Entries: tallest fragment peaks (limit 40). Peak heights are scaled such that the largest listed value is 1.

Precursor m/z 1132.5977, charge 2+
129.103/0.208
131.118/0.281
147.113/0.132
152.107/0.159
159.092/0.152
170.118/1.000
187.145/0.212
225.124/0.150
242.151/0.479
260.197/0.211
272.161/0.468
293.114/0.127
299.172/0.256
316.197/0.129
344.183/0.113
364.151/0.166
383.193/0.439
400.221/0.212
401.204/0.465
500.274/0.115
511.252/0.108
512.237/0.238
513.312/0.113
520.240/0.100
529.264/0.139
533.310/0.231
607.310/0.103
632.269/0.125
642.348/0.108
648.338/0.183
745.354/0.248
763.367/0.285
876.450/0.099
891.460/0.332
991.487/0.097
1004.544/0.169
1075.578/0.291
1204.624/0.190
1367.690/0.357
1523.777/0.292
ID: LQGK(+86.04)EVGVYEALKDDSWLK, 0.90
Theoretical neutral mass: 2263.1736 Da; Matched intensity: 71%; Cleavages seen: 15 of 18; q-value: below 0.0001; Organism: Mus musculus; Measured neutral mass: 2263.181 Da; Stretches of unproven order: L1-Q2, G7-V8, S16-W17
Peak annotations:
129.103/0.208 y1-H2O
131.118/0.281 ?
147.113/0.132 y1
152.107/0.159 ?
159.092/0.152 Imm-W
170.118/1.000 ?
187.145/0.212 ?
225.124/0.150 b2-NH3
242.151/0.479 b2
260.197/0.211 y2
272.161/0.468 GK(+86.04) internal
293.114/0.127 YE internal
299.172/0.256 b3
316.197/0.129 ?
344.183/0.113 K(+86.04)E internal
364.151/0.166 YEA internal
383.193/0.439 GK(+86.04)E-H2O internal
400.221/0.212 QGK(+86.04) internal
401.204/0.465 GK(+86.04)E internal
500.274/0.115 GK(+86.04)EV internal
511.252/0.108 ?
512.237/0.238 ?
513.312/0.113 ?
520.240/0.100 ?
529.264/0.139 QGK(+86.04)E internal
533.310/0.231 y4
607.310/0.103 ?
632.269/0.125 ?
642.348/0.108 b5
648.338/0.183 y5
745.354/0.248 y6-H2O
763.367/0.285 y6
876.450/0.099 y15^2
891.460/0.332 y7
991.487/0.097 ?
1004.544/0.169 y8
1075.578/0.291 y9
1204.624/0.190 y10
1367.690/0.357 y11
1523.777/0.292 y13

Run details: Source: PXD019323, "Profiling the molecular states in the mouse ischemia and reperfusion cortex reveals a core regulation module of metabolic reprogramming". The sample comes from Mus musculus. For digestion, trypsin was used. The instrument in this experiment was Q Exactive Plus; ions were fragmented by HCD.